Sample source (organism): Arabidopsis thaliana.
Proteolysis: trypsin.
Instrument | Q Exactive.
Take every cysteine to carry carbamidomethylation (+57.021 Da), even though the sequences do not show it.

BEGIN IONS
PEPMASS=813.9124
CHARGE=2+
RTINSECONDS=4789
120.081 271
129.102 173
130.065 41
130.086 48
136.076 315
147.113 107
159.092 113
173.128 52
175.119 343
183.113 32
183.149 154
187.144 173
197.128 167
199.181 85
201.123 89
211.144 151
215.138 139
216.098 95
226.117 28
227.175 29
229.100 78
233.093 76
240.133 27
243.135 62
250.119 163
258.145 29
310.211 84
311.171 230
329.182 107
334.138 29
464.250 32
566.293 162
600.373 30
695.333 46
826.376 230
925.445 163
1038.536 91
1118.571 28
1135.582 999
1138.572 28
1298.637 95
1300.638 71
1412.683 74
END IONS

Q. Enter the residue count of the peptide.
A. The peptide has 13 residues.

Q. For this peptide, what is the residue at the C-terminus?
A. That is arginine (R).

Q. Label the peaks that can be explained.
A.
1135.58 → y9
175.12 → y1
136.08 → imm(Y)
311.17 → b3-H2O
826.38 → y6
187.14 → a2
197.13 → b2-H2O
925.45 → y7
566.29 → y4
183.15 → int PL-CO
211.14 → int PL
215.14 → b2
329.18 → b3
216.10 → int TN
1298.64 → y10
1038.54 → y8
310.21 → int PLV
1412.68 → y11
695.33 → y5

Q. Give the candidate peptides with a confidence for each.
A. LTNYPLVMEYLDR (99%)

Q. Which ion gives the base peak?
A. Peak at m/z 1135.582, assigned y9: the last 9 residues (PLVMEYLDR), charge 1+.

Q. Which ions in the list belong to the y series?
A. y1, y4, y5, y6, y7, y8, y9, y10 and y11.